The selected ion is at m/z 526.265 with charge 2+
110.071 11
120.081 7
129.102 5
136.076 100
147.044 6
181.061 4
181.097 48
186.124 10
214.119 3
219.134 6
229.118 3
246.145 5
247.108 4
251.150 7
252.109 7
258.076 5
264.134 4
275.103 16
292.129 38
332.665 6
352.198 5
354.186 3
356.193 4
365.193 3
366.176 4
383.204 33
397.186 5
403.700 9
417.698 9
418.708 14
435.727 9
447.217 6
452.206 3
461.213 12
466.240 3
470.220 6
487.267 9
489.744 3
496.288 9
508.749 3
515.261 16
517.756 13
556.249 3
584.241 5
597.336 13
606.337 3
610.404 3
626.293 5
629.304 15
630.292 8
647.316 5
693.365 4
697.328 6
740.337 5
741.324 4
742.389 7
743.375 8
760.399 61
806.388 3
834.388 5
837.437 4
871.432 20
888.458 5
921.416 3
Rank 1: YQYTLHNI
Confidence: near certain
Share of listed intensity explained: 60% | Bond coverage: 6 of 7 | Source protein: Zinc finger FYVE domain-containing protein 16 (ZFYVE16, Q7Z3T8) | Position in protein: 1235-1242 | Protein's organism: Homo sapiens | Precursor neutral mass: 1050.515 Da | Residues whose order the peaks leave open: N7-I8
Annotation: 110.071 H immonium, 136.076 Y immonium, 229.118 y2-NH3, 246.145 y2, 251.150 int(LH), 252.109 int(HN), 264.134 a2, 275.103 b2-NH3, 292.129 b2, 352.198 int(TLH), 365.193 y3-H2O, 366.176 y3-NH3, 383.204 y3, 435.727 y7-H2O(2+), 452.206 b7-NH3(2+), 466.240 int(TLHN), 496.288 y4, 515.261 int(YTLH), 517.756 precursor-NH3(2+), 597.336 y5, 742.389 y6-H2O, 743.375 y6-NH3, 760.399 y6, 806.388 b6, 871.432 y7-NH3, 888.458 y7

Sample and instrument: The sample under study is from Homo sapiens. Recorded for this sample: extract: HLA-I bound peptides (immunoprecipitation). No protease was used to prepare these peptides. Acquisition details: instrument Orbitrap Fusion Lumos, fragmentation HCD.